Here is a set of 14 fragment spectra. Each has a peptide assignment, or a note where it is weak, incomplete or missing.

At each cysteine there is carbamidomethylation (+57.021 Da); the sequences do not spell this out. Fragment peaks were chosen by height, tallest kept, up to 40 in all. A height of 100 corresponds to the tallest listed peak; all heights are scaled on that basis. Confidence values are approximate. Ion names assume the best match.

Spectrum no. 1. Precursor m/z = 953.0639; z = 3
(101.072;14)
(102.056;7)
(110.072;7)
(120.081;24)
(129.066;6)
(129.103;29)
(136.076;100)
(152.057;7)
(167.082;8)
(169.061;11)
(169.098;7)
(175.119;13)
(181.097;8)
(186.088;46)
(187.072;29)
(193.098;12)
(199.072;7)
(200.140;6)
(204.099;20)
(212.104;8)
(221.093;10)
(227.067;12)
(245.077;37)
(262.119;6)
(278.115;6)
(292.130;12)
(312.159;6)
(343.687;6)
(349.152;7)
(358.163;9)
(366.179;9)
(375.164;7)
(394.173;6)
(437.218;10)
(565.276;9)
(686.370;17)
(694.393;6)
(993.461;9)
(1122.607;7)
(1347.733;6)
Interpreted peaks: 101.072 is imm Q; 120.081 is imm F; 136.076 is imm Y; 169.061 is b2-NH3; 169.098 is internal-PA; 186.088 is b2; 187.072 is y2-NH3; 193.098 is internal-GY-CO; 204.099 is y2; 212.104 is internal-PN; 221.093 is internal-GY; 262.119 is internal-NF; 278.115 is internal-GGY; 292.130 is internal-YQ; 349.152 is y3-H2O; 366.179 is internal-PGPN; 437.218 is b5; 565.276 is internal-PGPNAQ
Likeliest peptide: GQPGPNAQWNQPS[+79.9663]PAQNFGN[+0.9840]GFGGYQG via the M+1 peak
Conf.: 30%
Other possibilities: GQPGPNAQWNQPS[+79.9663]PAQN[+0.9840]FGNGFGGYQG via the M+1 peak 10%; GQPGPNAQWN[+0.9840]QPS[+79.9663]PAQNFGNGFGGYQG via the M+1 peak 5%; GQPGPN[+0.9840]AQWNQPS[+79.9663]PAQNFGNGFGGYQG via the M+1 peak 5%

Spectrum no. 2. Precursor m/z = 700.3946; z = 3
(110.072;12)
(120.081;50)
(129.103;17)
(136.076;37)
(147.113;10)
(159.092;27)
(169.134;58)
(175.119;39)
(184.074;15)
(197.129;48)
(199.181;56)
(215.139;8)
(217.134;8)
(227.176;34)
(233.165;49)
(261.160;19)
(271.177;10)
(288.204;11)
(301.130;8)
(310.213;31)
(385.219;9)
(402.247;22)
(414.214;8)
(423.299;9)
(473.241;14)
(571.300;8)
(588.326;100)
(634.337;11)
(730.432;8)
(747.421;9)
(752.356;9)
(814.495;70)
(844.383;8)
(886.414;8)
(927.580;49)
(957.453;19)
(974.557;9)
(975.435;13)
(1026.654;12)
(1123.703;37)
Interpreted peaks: 159.092 is imm W; 169.134 is internal-PV-CO; 175.119 is y1; 197.129 is internal-PV; 199.181 is a2; 215.139 is internal-LT; 227.176 is b2; 271.177 is y2-NH3; 288.204 is y2; 301.130 is internal-WN; 310.213 is b3-H2O; 385.219 is y3-NH3; 402.247 is y3; 414.214 is internal-LWN; 423.299 is internal-PVIL; 571.300 is y4-NH3; 588.326 is y4; 814.495 is y6; 886.414 is b9-H2O; 927.580 is y7; 957.453 is b10-H2O; 1026.654 is y8; 1123.703 is y9
Likeliest peptide: LLTASSDDTAPVILLWNLR via the M+1 peak
Conf.: 99%
Modified residues: none; Theoretical neutral mass: 2097.1470 Da; Organism: Neurospora crassa; Stretches of unproven order: T3-A10

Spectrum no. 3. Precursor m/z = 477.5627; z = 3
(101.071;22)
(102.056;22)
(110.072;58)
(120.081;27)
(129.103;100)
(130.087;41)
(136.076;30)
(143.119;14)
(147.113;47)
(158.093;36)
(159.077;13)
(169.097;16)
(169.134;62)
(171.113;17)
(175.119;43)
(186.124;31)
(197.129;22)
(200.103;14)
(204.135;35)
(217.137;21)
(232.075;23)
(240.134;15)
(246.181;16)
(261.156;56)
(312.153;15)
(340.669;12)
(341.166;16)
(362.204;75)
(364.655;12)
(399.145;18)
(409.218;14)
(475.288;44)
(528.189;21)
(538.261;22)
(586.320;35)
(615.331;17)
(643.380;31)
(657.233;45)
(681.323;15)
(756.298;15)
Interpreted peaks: 101.071 is imm Q; 102.056 is imm E; 110.072 is imm H; 129.103 is y1-H2O; 130.087 is y1-NH3; 143.119 is internal-VA-CO; 147.113 is y1; 159.077 is internal-TG; 171.113 is internal-VA; 186.124 is y2-H2O; 200.103 is internal-AQ; 204.135 is y2; 261.156 is y3; 362.204 is y4; 399.145 is b3; 475.288 is y5; 528.189 is b4; 586.320 is y6-NH3; 657.233 is b5; 756.298 is b6
Likeliest peptide: TCHEEVAQITGGK via the M+1 peak
Conf.: 99%
Modified residues: only the fixed ones; Theoretical neutral mass: 1428.6667 Da; Organism: Neurospora crassa; Stretches of unproven order: T1-H3, A7-Q8

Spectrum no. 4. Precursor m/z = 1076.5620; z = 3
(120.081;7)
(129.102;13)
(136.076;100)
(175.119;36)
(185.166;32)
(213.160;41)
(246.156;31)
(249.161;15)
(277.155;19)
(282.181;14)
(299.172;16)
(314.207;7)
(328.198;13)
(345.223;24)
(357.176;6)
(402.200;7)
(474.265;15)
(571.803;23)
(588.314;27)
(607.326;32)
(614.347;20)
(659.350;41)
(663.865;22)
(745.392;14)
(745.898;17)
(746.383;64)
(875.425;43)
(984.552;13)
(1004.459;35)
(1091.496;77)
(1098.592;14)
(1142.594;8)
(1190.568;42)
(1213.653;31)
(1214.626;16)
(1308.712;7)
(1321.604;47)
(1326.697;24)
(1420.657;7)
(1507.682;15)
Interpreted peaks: 136.076 is imm Y; 175.119 is y1; 185.166 is a2; 213.160 is b2; 246.156 is y2; 249.161 is internal-LY-CO; 277.155 is internal-LY; 314.207 is b3; 328.198 is y3-NH3; 345.223 is y3; 357.176 is internal-AGLD; 474.265 is y4; 588.314 is y5; 614.347 is b7; 659.350 is y6; 746.383 is y7; 875.425 is y8; 1004.459 is y9; 1091.496 is y10; 1142.594 is b13; 1190.568 is y11; 1213.653 is b14; 1308.712 is b15-H2O
Likeliest peptide: VITSGGVTAGLDAALYLVSVM[+15.9949]VSEESANEVAR via the M+3 peak
Conf.: 99%
Modified residues: oxidation on M21; Theoretical neutral mass: 3223.6282 Da; Organism: Neurospora crassa; Stretches of unproven order: V1-I2, S4-V7, T8-A13, L15-M21

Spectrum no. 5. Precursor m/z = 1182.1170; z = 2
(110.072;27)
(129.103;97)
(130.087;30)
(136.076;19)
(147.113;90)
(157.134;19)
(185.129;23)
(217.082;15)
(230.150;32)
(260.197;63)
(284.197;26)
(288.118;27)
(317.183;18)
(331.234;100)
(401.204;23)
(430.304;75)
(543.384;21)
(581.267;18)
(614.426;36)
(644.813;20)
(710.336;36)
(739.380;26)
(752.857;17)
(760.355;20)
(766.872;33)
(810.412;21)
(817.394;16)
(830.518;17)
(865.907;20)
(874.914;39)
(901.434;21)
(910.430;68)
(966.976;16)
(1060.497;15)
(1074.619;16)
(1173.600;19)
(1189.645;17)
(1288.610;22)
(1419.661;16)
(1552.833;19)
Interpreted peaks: 110.072 is imm H; 129.103 is y1-H2O; 130.087 is y1-NH3; 136.076 is imm Y; 147.113 is y1; 157.134 is internal-AI-CO; 185.129 is internal-AI; 217.082 is internal-TD; 230.150 is b2; 260.197 is y2; 284.197 is internal-AIV; 288.118 is internal-TDA; 317.183 is b3; 331.234 is y3; 401.204 is internal-ITDA; 430.304 is y4; 543.384 is y5; 581.267 is internal-PSTHAS; 614.426 is y6; 644.813 is b12++; 710.336 is b13++; 739.380 is b7; 766.872 is b14++; 810.412 is b8; 817.394 is b15++; 865.907 is b16-H2O++; 874.914 is b16++; 901.434 is b17-H2O++; 910.430 is b17++; 966.976 is b18++; 1060.497 is b10; 1074.619 is y10; 1173.600 is b11; 1189.645 is y11; 1288.610 is b12; 1419.661 is b13; 1552.833 is y14
Likeliest peptide: TKSPSTHASYLDMITDAIVALK via the M+1 peak
Conf.: 99%
Modified residues: none; Theoretical neutral mass: 2361.2250 Da; Organism: Neurospora crassa; Stretches of unproven order: T1-K2, P4-H7, S9-Y10

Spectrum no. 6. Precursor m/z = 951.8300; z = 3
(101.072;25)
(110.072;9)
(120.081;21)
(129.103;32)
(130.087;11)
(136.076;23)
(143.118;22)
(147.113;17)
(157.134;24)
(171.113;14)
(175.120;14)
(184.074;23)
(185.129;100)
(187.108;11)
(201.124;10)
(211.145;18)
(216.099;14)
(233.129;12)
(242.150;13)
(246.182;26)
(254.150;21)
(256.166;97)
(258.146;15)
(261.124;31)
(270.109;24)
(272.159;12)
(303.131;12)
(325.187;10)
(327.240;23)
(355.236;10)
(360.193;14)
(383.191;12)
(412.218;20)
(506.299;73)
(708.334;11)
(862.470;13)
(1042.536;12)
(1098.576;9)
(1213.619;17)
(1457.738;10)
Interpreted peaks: 101.072 is imm Q; 110.072 is imm H; 129.103 is y1-H2O; 130.087 is y1-NH3; 136.076 is imm Y; 143.118 is internal-AV-CO; 147.113 is y1; 157.134 is a2; 171.113 is internal-AV; 185.129 is b2; 187.108 is internal-VS; 201.124 is internal-LS; 211.145 is internal-LP; 216.099 is internal-SQ; 233.129 is internal-PY-CO; 242.150 is internal-QL; 246.182 is y2; 256.166 is b3; 258.146 is internal-AVS; 261.124 is internal-PY; 270.109 is internal-GPD; 303.131 is internal-SSQ; 327.240 is a4; 355.236 is b4; 360.193 is internal-PYV; 383.191 is internal-LGPD; 506.299 is y4; 862.470 is y7; 1213.619 is y10; 1457.738 is y12
Likeliest peptide: LAAVSSQLGPDGLSVMIDHVDQLPYVK via the M+1 peak
Conf.: 75%
Other possibilities: LAAVSSQ[+0.9840]LGPDGLSVMIDHVDQLPYVK 15%
Either deamidation, or the instrument picked a heavier isotope.
Organism: Neurospora crassa

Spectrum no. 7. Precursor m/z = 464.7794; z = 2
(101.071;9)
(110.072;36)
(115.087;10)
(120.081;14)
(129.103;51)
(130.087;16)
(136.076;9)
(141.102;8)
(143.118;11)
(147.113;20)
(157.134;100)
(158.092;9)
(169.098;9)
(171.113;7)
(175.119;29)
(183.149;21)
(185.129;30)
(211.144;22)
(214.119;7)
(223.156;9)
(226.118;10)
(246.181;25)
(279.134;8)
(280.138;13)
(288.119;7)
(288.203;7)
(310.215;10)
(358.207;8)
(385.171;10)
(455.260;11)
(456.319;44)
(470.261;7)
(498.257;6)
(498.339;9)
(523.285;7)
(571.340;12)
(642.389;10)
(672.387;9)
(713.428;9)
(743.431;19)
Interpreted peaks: 129.103 is y1-H2O; 130.087 is y1-NH3; 147.113 is y1; 157.134 is a2; 183.149 is internal-PI-CO; 185.129 is b2; 211.144 is internal-PI; 246.181 is y2; 288.119 is internal-ATD; 310.215 is internal-PIV; 385.171 is internal-ATDP; 456.319 is y4; 571.340 is y5; 672.387 is y6; 743.431 is y7
Likeliest peptide: ALATDPIVK via the M+1 peak
Conf.: 99%
Modified residues: none; Theoretical neutral mass: 926.5437 Da; Organism: Neurospora crassa; Stretches of unproven order: A1-L2, P6-I7

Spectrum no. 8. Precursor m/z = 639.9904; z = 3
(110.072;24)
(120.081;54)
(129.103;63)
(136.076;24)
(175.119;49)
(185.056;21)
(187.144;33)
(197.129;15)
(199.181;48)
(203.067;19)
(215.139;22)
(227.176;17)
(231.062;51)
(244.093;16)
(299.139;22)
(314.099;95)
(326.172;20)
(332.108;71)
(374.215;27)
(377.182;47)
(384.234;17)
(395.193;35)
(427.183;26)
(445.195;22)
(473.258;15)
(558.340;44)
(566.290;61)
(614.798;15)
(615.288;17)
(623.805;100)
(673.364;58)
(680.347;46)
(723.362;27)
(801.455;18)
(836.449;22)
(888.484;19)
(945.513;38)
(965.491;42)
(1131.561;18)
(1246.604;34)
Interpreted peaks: 175.119 is y1; 187.144 is internal-TI-CO; 197.129 is internal-TI-H2O; 199.181 is internal-II-CO; 203.067 is a2; 215.139 is internal-TI; 227.176 is internal-II; 231.062 is b2; 244.093 is internal-GEG; 314.099 is b3-H2O; 332.108 is b3; 374.215 is y3; 427.183 is b4-H2O; 445.195 is b4; 473.258 is y9++; 558.340 is y5; 566.290 is y11++; 614.798 is y12-H2O++; 615.288 is y12-NH3++; 623.805 is y12++; 673.364 is y6; 680.347 is y13++; 801.455 is y7; 888.484 is y8; 945.513 is y9; 1131.561 is y11; 1246.604 is y12
Likeliest peptide: DDTIILN[+0.9840]GEGSKDAIAQR via the M+1 peak
Conf.: 90%
Modified residues: deamidation on N7; Theoretical neutral mass: 1915.9487 Da; Organism: Neurospora crassa; Stretches of unproven order: G8-E9, A14-I15, A16-Q17

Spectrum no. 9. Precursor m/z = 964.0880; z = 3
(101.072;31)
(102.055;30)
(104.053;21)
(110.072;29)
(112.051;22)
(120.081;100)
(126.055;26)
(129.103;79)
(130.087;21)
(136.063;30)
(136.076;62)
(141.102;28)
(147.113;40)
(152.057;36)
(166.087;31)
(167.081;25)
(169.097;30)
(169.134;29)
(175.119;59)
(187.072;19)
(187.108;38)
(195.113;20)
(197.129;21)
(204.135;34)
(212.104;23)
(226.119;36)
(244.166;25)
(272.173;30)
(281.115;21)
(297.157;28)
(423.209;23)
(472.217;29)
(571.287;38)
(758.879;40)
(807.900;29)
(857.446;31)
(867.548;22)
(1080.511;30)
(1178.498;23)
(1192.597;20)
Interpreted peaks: 101.072 is imm Q; 102.055 is imm E; 104.053 is imm M; 129.103 is y1-H2O; 130.087 is y1-NH3; 136.076 is imm Y; 147.113 is y1; 187.108 is y2-NH3; 204.135 is y2; 423.209 is internal-PPPM; 807.900 is y16++; 1178.498 is b11-H3PO4; 1192.597 is y12
Likeliest peptide: S[+79.9663]RS[+79.9663]ESQGAIEAPPPMPVN[+0.9840]GSLADYAGK
Conf.: 15%
Other possibilities: S[+79.9663]RSES[+79.9663]QGAIEAPPPMPVNGSLADYAGK via the M+1 peak 10%; S[+79.9663]RS[+79.9663]ESQGAIEAPPPMPVNGSLADYAGK via the M+1 peak 10%

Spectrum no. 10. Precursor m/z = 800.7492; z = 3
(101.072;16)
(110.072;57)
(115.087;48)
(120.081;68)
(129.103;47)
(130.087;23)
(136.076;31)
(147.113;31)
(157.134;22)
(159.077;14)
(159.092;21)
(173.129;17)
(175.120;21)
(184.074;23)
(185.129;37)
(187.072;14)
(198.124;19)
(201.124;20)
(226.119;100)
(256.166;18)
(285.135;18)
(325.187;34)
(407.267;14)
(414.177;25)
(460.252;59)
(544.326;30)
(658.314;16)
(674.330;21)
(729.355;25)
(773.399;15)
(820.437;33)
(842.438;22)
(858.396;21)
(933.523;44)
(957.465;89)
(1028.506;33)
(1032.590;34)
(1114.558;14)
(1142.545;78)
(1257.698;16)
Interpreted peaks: 101.072 is imm Q; 110.072 is imm H; 120.081 is imm F; 129.103 is y1-H2O; 130.087 is y1-NH3; 147.113 is y1; 157.134 is internal-AL-CO; 159.077 is internal-TG; 173.129 is a2; 185.129 is internal-AL; 187.072 is internal-DA; 198.124 is internal-PQ-CO; 201.124 is b2; 226.119 is internal-PQ; 285.135 is internal-HF; 325.187 is internal-PQV; 407.267 is y3; 414.177 is internal-FEH; 544.326 is y4; 658.314 is b6; 729.355 is b7; 820.437 is y6; 842.438 is b8; 933.523 is y7; 957.465 is b9; 1028.506 is b10; 1032.590 is y8; 1114.558 is a11; 1142.545 is b11; 1257.698 is y10
Likeliest peptide: VTGRDEALDANPQVIFEHFLK via the M+1 peak
Conf.: 99%
Modified residues: none; Theoretical neutral mass: 2398.2281 Da; Organism: Neurospora crassa; Stretches of unproven order: V1-T2, G3-E6, P12-Q13, F16-E17, F19-L20

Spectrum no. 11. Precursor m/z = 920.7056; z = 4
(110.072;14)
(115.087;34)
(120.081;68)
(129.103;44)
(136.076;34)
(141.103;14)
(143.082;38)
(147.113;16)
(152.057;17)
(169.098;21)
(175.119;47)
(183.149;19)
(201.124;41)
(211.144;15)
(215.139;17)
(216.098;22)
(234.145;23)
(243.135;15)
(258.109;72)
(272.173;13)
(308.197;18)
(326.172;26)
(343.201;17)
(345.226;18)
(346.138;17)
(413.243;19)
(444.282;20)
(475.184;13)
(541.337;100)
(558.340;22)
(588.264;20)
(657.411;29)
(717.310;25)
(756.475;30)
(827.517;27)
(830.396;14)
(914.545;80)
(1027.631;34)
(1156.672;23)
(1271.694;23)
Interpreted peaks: 115.087 is a2; 129.103 is y1-H2O; 136.076 is imm Y; 143.082 is b2; 147.113 is y1; 234.145 is y2; 258.109 is b3; 308.197 is internal-LPP; 444.282 is y4; 541.337 is y5
Likeliest peptide: AADINTNVTLDKESY[+79.9663]ENSADRIPGLDAALPPISK via the M+1 peak
Conf.: 25%
Other possibilities: AADINTNVTLDKES[+79.9663]YENSADRIPGLDAALPPISK via the M+1 peak 10%; AADINTNVTLDKESYENS[+79.9663]ADRIPGLDAALPPISK via the M+1 peak 10%; AADINT[+79.9663]NVTLDKESYENSADRIPGLDAALPPISK via the M+1 peak 10%
Too few site-determining ions to place the modification firmly.

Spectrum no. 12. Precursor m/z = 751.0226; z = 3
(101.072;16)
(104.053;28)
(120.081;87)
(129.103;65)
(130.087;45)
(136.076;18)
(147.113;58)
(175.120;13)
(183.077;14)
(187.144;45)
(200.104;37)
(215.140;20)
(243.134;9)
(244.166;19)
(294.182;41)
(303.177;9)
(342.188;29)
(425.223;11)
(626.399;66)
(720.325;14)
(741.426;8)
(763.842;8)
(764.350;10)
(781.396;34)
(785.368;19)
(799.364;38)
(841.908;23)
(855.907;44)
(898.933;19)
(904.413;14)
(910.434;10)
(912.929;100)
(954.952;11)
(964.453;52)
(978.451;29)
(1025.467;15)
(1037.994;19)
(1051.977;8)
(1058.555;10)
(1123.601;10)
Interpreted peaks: 101.072 is a2; 104.053 is imm M; 120.081 is imm F; 129.103 is y1-H2O; 130.087 is y1-NH3; 147.113 is y1; 294.182 is y2; 342.188 is b4; 425.223 is y3; 720.325 is b14++; 763.842 is b15++; 764.350 is b15++ isotope; 781.396 is b9; 799.364 is b16++; 855.907 is b17++; 904.413 is b18-NH3++; 910.434 is b10; 912.929 is b18++; 978.451 is b19++; 1025.467 is b11; 1051.977 is b20++
Likeliest peptide: AGGRPGLGDEDREESALNMFK via the M+2 peak
Conf.: 99%
Modified residues: none; Theoretical neutral mass: 2248.0542 Da; Organism: Neurospora crassa; Stretches of unproven order: A1-R4, P5-D9, R12-E14

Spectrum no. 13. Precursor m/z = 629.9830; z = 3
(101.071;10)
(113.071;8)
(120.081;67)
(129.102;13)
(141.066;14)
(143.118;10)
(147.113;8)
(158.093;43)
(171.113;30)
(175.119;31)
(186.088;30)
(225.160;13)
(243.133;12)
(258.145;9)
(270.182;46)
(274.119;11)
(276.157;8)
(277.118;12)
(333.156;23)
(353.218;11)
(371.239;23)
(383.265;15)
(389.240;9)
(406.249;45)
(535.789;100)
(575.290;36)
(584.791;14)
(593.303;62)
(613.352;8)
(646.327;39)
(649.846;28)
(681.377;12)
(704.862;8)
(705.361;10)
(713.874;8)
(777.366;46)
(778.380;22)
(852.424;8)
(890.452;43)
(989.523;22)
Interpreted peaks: 101.071 is imm Q; 120.081 is imm F; 158.093 is a2; 175.119 is y1; 186.088 is b2; 277.118 is internal-FE; 333.156 is b3; 371.239 is y3; 406.249 is y7++; 535.789 is y10++; 584.791 is y11-NH3++; 593.303 is y11++; 649.846 is y12++; 681.377 is y6-NH3; 704.862 is y13-H2O++; 705.361 is y13-NH3++; 713.874 is y13++
Likeliest peptide: NAFEQLN[+0.9840]GSDLNGRPVR
Conf.: 99%
Modified residues: deamidation on N7; Theoretical neutral mass: 1886.9235 Da; Error: +1.9 ppm; Organism: Neurospora crassa; Stretches of unproven order: N1-A2, G8-D10, L11-R14, P15-V16

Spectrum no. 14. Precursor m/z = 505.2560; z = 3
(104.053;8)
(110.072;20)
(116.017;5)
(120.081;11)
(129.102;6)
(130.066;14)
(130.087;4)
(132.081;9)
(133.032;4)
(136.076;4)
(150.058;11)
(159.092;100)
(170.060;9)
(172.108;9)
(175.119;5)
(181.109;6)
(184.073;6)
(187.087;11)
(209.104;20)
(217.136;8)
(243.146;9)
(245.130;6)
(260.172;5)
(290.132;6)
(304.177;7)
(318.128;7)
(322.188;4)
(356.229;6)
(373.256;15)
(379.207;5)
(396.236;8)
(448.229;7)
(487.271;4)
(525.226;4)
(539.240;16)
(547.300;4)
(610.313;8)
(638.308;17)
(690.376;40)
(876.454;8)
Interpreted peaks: 104.053 is imm M; 110.072 is imm H; 159.092 is imm W; 172.108 is y1-NH3; 181.109 is a2; 209.104 is b2; 217.136 is internal-ML-CO; 243.146 is y2-NH3; 245.130 is internal-ML; 260.172 is y2; 290.132 is internal-WM-CO; 304.177 is b3-H2O; 318.128 is internal-WM; 322.188 is b3; 356.229 is y3-NH3; 373.256 is y3; 379.207 is b4; 487.271 is y4-NH3; 539.240 is b5; 610.313 is a6; 638.308 is b6; 690.376 is y5; 876.454 is y6
Likeliest peptide: HAIGCVWWMLAR[+14.0157]
Conf.: 85%
Modified residues: methylation on R12; Theoretical neutral mass: 1512.7482 Da; Error: -1.4 ppm; Organism: Neurospora crassa; Stretches of unproven order: H1-A2, W8-M9, A11-R12

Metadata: The sample was prepared from Neurospora crassa. The protease used was trypsin. For these measurements the instrument was Q Exactive.